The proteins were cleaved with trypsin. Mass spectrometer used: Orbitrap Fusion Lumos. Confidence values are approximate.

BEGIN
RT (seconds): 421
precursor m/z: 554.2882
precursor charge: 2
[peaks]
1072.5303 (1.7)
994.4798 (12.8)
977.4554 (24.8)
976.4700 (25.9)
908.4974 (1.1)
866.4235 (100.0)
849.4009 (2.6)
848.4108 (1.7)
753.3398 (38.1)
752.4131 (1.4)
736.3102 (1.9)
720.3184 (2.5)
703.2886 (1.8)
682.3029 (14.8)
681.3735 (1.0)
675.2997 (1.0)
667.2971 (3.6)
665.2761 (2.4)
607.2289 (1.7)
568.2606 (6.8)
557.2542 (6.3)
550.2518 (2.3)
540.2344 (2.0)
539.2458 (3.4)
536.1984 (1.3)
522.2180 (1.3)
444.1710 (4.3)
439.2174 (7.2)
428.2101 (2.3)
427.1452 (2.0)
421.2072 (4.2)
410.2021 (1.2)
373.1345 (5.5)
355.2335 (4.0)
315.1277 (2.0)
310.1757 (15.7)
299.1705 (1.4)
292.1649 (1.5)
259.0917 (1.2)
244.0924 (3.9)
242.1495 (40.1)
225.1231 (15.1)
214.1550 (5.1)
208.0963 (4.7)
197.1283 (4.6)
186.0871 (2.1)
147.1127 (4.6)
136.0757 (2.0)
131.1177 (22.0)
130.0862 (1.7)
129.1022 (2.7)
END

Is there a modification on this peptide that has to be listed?
Nope.

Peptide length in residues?
Peptide length = 9 residues.

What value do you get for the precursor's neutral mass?
Taking the proton mass 1.00728 off the m/z and then multiplying by 2 gives 1106.562 Da.

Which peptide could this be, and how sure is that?
IQLANEEYK (prob. 0.99)

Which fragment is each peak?
129.1022 = y1-H2O | 130.0862 = y1-NH3 | 136.0757 = Y immonium | 147.1127 = y1 | 186.0871 = internal AN | 214.1550 = a2 | 225.1231 = b2-NH3 | 242.1495 = b2 | 244.0924 = internal NE | 259.0917 = internal EE | 292.1649 = y2-H2O | 299.1705 = internal LAN | 310.1757 = y2 | 315.1277 = internal ANE | 355.2335 = b3 | 373.1345 = internal NEE | 421.2072 = y3-H2O | 428.2101 = internal LANE | 439.2174 = y3 | 444.1710 = internal ANEE | 536.1984 = internal NEEY | 550.2518 = y4-H2O | 568.2606 = y4 | 665.2761 = y5-NH3 | 682.3029 = y5 | 736.3102 = y6-NH3 | 753.3398 = y6 | 848.4108 = y7-H2O | 849.4009 = y7-NH3 | 866.4235 = y7 | 976.4700 = y8-H2O | 977.4554 = y8-NH3 | 994.4798 = y8

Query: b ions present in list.
b2 and b3.

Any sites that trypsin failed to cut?
Count: 0.

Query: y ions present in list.
y1, y2, y3, y4, y5, y6, y7 and y8.

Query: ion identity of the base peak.
m/z 866.4235: y7, the last 7 residues (LANEEYK), charge 1+.